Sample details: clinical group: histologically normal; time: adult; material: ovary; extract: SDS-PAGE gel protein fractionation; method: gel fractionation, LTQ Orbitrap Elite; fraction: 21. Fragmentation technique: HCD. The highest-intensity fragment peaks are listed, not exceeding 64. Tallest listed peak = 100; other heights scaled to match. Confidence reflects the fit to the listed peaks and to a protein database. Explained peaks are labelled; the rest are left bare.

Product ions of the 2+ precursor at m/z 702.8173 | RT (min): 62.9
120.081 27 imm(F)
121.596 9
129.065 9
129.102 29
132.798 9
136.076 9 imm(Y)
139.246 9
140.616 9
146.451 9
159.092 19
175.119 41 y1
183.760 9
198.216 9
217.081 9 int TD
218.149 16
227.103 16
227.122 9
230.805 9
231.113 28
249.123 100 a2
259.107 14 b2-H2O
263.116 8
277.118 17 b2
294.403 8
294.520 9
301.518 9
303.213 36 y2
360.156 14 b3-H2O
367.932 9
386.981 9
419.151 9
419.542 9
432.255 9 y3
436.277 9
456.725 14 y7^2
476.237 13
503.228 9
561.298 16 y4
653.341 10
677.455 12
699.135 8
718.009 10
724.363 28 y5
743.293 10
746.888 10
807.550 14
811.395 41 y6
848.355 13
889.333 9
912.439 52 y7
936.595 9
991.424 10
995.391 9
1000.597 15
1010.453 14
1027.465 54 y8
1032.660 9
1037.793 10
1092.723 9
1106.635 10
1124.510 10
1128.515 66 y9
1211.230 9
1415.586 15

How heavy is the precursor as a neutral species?
In daltons, 1403.620, from (m/z − 1.00728) × 2.

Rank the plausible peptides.
EFTDTSYEEKR
Certainty: firm
Other contenders: -

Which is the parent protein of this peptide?
Glutathione S-transferase Mu 3 (GSTM3, P21266), residues 26 to 36.

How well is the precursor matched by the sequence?
The computed m/z is 702.8175; the error is therefore -0.3 ppm.